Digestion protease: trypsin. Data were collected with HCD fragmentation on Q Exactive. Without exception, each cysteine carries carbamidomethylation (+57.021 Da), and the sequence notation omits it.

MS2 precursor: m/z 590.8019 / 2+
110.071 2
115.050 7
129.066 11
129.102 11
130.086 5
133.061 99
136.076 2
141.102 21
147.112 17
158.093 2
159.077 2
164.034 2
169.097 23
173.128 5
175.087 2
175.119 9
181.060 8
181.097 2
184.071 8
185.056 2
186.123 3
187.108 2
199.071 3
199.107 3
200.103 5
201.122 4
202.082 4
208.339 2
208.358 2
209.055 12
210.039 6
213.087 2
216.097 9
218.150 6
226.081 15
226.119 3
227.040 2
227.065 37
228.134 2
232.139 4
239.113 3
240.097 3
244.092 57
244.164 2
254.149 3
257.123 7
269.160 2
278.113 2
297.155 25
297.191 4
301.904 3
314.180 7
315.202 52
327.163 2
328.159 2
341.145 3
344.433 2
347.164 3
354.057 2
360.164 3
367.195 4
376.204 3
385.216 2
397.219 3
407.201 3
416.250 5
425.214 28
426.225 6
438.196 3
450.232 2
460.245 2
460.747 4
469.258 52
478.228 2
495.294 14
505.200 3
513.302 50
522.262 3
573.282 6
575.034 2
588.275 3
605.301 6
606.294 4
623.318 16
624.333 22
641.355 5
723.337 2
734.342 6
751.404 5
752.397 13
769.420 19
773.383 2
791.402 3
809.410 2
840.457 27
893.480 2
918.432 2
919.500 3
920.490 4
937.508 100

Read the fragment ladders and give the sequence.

Since the precursor at m/z 590.8019 has charge 2+, its neutral mass is 1179.589 Da.

From a start of water plus a proton (19.018), the y ions read from the C-terminal end:
y1 147.112: +128.094 = K
y2 218.150: +71.038 = A
y3 315.202: +97.052 = P
y4 416.250: +101.048 = T
y5 513.302: +97.052 = P
y6 641.355: +128.053 = Q
y7 769.420: +128.065 = Q
y8 840.457: +71.037 = A
y9 937.508: +97.051 = P
Spacing between the final y ion and MH+: 243.09 = a gap (could be D + Q, or E + N, or G + W, in either order)

The b ions, taken from the N-terminus, build up from a proton (1.007):
b2 244.092: +243.085 = a gap (could be D + Q, or E + N, or G + W, in either order)
b3 341.145: +97.053 = P

Putting the steps together: (243.085 Da)PAQQPTPAK. This is not a full sequence.

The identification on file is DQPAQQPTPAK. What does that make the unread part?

243.085: DQ, 243.086 by calculation
Peptide mass: 1179.588 Da (calculated).

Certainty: high, 99%
Marked peaks: y1-H2O (129.102), y1-NH3 (130.086), int PA-CO (141.102), y1 (147.112), int PA (169.097), int PT-H2O (181.097), int PT (199.107), int AQ (200.103), y2-NH3 (201.122), a2 (216.097), y2 (218.150), b2-H2O (226.081), int QP (226.119), b2-NH3 (227.065), b2 (244.092), int QQ (257.123), int QPA (297.155), y3-H2O (297.191), y3 (315.202), int QPT (327.163), int AQQ (328.159), b3 (341.145), int PTPA (367.195), y7-H2O(2+) (376.204), y7(2+) (385.216), y4 (416.250), int QPAQ (425.214), y9-NH3(2+) (460.747), y9(2+) (469.258), y5-H2O (495.294), y5 (513.302), int PAQQP (522.262), int PAQQPT (623.318), y6-NH3 (624.333), y6 (641.355), y7-H2O (751.404), y7-NH3 (752.397), y7 (769.420), y8 (840.457), y9-H2O (919.500), y9-NH3 (920.490), y9 (937.508)